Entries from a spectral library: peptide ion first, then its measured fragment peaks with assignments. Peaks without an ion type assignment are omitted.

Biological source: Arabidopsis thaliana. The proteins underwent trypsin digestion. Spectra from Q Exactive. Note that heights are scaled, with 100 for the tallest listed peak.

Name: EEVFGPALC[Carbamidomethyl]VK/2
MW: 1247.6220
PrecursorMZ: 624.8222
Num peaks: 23
120.082 82 imm F
129.103 14 y1-H2O
130.087 5 y1-NH3
141.103 10 int(PA-CO)
147.113 13 y1
169.098 12 int(PA)
226.120 4 int(GPA)
231.099 38 a2
241.084 31 b2-H2O
259.094 86 b2
282.183 4 int(PAL)
340.153 23 b3-H2O
344.199 17 y6^2
358.165 16 b3
406.214 34 y3
442.212 9 int(PALC[Carbamidomethyl])
519.297 18 y4
541.282 8 int(PALC[Carbamidomethyl]V)
590.333 12 y5
687.390 55 y6
744.412 100 y7
891.480 56 y8
990.547 16 y9
Confidence: 0.99

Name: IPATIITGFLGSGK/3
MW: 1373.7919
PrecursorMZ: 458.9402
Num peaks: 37
120.082 100 imm F
129.103 29 y1-H2O
130.087 13 y1-NH3
131.082 5 int(TG-CO)
141.104 6 int(PA-CO)
147.114 24 y1
159.077 7 int(TG)
169.098 12 int(PA)
177.104 12 int(GF-CO)
183.150 6 a2
186.124 9 y2-H2O
187.145 24 int(TI-CO)
204.136 23 y2
205.098 4 int(GF)
211.145 7 b2
215.140 30 int(TI)
252.136 31 int(PAT-H2O)
270.147 20 int(PAT)
273.159 5 y3-H2O
291.168 21 y3
306.147 9 int(TGF)
328.224 6 int(TII)
330.182 13 y4-H2O
348.190 84 y4
355.237 12 a4
365.220 43 b4-H2O
383.231 50 b4
443.266 5 y5-H2O
461.275 54 y5
468.321 18 a5
478.305 24 b5-H2O
496.316 46 b5
581.404 5 a6
608.342 20 y6
609.395 5 b6
665.366 40 y7
766.414 35 y8
Confidence: 0.99